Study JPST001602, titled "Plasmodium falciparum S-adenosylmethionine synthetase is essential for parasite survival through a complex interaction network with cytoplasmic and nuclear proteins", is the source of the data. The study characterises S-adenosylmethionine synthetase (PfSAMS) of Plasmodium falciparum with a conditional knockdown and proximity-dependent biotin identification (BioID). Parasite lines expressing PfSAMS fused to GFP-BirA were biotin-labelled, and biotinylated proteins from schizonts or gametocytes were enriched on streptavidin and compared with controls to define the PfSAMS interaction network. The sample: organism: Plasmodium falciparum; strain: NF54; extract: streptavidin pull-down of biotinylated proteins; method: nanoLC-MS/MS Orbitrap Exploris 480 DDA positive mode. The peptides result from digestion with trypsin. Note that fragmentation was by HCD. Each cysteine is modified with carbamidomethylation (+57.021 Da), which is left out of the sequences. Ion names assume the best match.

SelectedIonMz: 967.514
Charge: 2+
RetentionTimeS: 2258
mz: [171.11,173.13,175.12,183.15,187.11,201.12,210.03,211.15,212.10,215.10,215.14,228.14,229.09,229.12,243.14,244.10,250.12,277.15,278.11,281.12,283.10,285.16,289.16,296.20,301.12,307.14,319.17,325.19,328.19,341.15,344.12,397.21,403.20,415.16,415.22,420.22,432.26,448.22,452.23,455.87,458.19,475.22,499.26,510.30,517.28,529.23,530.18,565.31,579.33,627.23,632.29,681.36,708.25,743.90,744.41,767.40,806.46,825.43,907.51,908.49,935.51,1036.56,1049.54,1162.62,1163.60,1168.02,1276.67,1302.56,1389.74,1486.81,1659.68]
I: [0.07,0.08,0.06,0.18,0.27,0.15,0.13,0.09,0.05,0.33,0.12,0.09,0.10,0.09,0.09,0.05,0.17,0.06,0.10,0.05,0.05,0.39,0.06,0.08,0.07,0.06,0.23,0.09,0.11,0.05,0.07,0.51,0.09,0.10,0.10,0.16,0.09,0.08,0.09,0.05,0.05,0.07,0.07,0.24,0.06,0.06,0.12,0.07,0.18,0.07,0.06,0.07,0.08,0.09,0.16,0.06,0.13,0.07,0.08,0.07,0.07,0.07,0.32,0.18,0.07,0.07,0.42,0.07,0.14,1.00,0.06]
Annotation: 171.11 (b2), 175.12 (y1), 285.16 (b3), 319.17 (y3), 325.19 (PIN internal), 415.22 (y4-NH3), 420.22 (a4), 432.26 (y4), 448.22 (b4), 579.33 (y5), 681.36 (PINLNE internal), 743.90 (y13++), 806.46 (y7), 825.43 (y14++), 935.51 (y8), 1049.54 (y9), 1162.62 (y10), 1276.67 (y11), 1389.74 (y12), 1486.81 (y13)
Peptide candidates:
* IGNYPINLNENIFIGSR 99%
Explained intensity: 43%; Cleavages seen: 13 of 16; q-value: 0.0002; Measured neutral mass: 1933.013 Da; Order not shown by the fragments: I1-G2, N11-I12, G15-S16